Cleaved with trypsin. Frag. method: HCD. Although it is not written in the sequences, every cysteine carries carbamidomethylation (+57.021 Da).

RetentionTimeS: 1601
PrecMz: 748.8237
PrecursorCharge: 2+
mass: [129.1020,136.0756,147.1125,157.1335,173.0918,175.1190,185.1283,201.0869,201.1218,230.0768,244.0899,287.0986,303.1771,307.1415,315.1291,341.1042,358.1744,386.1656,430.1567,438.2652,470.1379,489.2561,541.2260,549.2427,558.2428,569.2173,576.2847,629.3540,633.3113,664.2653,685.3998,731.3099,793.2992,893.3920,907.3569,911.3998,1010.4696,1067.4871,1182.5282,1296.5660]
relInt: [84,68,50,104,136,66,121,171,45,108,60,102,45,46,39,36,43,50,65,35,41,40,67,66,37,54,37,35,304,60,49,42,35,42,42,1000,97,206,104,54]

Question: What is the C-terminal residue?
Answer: R, arginine.

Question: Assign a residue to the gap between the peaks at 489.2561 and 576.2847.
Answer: Measured gap 87.0286 versus residue mass 87.0320: a match to serine (S).

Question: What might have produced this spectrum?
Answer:
1. AENDGVYN[Deamidated]GSWGAR (prob. 0.98)

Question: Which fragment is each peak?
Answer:
mz,ion
175.1190,y_1
303.1771,y_3
489.2561,y_4
576.2847,y_5
633.3113,y_6
911.3998,y_8
1010.4696,y_9
1067.4871,y_10
1296.5660,y_12
201.0869,b_2
315.1291,b_3
430.1567,b_4
893.3920,y_8-H2O
569.2173,b_6-NH3
173.0918,a_2
230.0768,internal ND
287.0986,internal NDG
386.1656,internal NDGV
136.0756,imm(Y)

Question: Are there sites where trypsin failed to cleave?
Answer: No.

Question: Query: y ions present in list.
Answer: y1, y3, y4, y5, y6, y8, y9, y10 and y12.

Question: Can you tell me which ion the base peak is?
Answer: m/z 911.3998 is assigned as y_8, that is, the last 8 residues (YNGSWGAR), charge 1+.